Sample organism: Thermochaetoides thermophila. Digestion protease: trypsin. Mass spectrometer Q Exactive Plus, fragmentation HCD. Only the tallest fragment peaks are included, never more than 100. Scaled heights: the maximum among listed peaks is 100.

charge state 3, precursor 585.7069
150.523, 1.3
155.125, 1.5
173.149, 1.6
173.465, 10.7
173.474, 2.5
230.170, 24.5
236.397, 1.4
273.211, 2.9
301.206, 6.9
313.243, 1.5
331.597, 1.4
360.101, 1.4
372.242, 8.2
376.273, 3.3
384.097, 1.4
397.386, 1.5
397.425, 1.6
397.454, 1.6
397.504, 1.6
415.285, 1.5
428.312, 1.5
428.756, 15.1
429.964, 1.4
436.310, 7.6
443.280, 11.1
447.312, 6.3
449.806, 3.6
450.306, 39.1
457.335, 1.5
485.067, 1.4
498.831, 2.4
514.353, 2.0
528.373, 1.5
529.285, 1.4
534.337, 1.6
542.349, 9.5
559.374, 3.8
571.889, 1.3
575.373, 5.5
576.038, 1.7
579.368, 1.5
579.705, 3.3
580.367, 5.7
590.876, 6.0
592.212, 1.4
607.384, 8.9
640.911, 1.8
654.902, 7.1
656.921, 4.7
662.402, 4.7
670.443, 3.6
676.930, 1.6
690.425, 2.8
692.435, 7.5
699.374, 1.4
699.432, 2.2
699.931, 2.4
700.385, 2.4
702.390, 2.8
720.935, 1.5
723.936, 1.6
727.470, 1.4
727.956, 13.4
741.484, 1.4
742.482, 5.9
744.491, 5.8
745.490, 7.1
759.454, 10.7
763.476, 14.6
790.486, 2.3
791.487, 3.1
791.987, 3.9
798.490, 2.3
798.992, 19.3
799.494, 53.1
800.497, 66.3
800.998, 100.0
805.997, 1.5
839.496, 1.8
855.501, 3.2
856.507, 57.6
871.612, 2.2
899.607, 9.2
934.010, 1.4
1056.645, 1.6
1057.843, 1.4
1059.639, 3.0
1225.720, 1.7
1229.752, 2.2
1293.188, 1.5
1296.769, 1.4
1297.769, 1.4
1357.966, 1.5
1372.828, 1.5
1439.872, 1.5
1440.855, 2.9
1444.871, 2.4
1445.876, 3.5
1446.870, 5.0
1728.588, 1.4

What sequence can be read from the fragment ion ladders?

Charge 3+ and m/z 585.7069 put the neutral mass of the precursor at 1754.099 Da.

The y ions, taken from the C-terminus, build up from water plus a proton (19.018):
y1 376.273: +357.255 = K(+229.16)
y2 447.312: +71.039 = A
y3 575.373: +128.061 = Q
y4 662.402: +87.029 = S
y5 759.454: +97.052 = P
y6 856.507: +97.053 = P
Whole peptide (MH+) minus the last y ion: 898.60 = unidentified residues

b ions: N-terminus first, starting mass one proton (1.007):
b1 301.206: +300.199 = A with the terminal +229.16
b2 372.242: +71.036 = A
b3 443.280: +71.038 = A
b4 542.349: +99.069 = V
b5 899.607: +357.258 = K(+229.16)

The match is [+229.1629]-AAAVK[+229.1629]PPSQAK[+229.1629] (calculated mass 1754.102 Da).

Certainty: 99%
Fragment annotation: 230.170 = whole tag, 273.211 = a1, 301.206 = b1, 372.242 = b2, 376.273 = y1, 415.285 = a3, 428.756 = y6 2+, 443.280 = b3, 447.312 = y2, 450.306 = b5 2+, 498.831 = b6 2+, 514.353 = a4, 528.373 = internal AVK[+229.1629], 542.349 = b4, 575.373 = y3, 579.705 = p-H2O 3+, 590.876 = b8 2+, 607.384 = y7 2+, 654.902 = b9 2+, 656.921 = y8 2+, 662.402 = y4, 690.425 = b10 2+, 692.435 = y9 2+, 727.956 = y10 2+, 759.454 = y5, 856.507 = y6, 871.612 = a5, 899.607 = b5